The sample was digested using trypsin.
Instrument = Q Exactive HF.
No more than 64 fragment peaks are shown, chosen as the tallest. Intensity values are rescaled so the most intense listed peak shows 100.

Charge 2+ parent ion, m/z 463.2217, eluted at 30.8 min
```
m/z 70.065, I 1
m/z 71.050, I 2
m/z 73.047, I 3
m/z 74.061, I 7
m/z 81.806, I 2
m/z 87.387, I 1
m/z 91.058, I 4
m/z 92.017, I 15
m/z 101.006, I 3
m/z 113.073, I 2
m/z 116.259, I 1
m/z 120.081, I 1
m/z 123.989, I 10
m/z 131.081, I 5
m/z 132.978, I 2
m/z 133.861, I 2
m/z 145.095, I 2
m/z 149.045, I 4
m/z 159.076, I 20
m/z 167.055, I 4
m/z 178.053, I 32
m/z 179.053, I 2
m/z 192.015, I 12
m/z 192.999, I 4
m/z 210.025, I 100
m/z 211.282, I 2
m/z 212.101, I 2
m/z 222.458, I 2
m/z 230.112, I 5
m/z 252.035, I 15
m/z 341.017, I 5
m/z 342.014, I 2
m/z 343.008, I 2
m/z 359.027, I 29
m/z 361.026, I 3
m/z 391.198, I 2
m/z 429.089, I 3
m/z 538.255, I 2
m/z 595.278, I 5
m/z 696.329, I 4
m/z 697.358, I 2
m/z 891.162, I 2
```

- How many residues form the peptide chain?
  It has 9 residues.

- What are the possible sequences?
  {"TGATGFTRD": "confident, 99%"}

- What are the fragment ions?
  - a1, 74.061
- immonium F, 120.081
- a2, 131.081
- b2, 159.076
- b3-18, 212.101
- b3, 230.112
- y3, 391.198
- y4, 538.255
- y5, 595.278
- y6, 696.329